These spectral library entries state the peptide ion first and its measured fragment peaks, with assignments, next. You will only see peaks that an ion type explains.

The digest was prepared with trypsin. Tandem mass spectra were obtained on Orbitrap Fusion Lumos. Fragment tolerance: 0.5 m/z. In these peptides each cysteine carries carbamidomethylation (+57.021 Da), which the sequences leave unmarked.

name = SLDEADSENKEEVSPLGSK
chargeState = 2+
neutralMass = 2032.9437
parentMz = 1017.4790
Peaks
129.13  749 [y1-H2O]
147.26  338 [y1]
173.02  497 [a2]
201.10  427 [b2]
234.18  408 [y2]
291.25  999 [y3]
316.13  623 [b3]
417.23  281 [a4]
445.25  459 [b4]
498.16  143 [b5-H2O]
501.28  943 [y5]
516.07  292 [b5]
588.34  502 [y6]
613.35  127 [b6-H2O]
760.11  225 [y14++]
795.29  274 [y15++]
816.18  333 [y8 or b15++]
829.15  169 [b8-H2O]
945.52  224 [y9]
1073.39  129 [y10]
$$$$
ID confidence: firm